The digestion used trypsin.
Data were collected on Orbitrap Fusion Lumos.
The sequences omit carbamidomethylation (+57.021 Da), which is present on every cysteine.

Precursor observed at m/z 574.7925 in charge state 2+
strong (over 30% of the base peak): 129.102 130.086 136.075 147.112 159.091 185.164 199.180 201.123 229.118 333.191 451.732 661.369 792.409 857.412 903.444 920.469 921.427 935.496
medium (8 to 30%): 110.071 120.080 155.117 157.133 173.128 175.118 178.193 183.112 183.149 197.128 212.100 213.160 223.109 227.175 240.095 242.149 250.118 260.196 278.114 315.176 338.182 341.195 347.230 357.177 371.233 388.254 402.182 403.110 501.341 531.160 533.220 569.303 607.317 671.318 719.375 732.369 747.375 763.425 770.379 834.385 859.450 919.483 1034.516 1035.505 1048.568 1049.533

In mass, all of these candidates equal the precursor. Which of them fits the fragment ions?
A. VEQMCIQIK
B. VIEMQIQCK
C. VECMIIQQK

Which one? A, VEQMCIQIK.

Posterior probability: 0.99
Fragment assignments: 147.112 (y1), 201.123 (a2), 920.469 (y7), 129.102 (y1-18), 792.409 (y6), 661.369 (y5), 229.118 (b2), 903.444 (y7-17), 130.086 (y1-17), 388.254 (y3), 501.341 (y4), 357.177 (b3), 260.196 (y2), 402.182 (internal CIQ), 371.233 (y3-17), 533.220 (internal QMCI)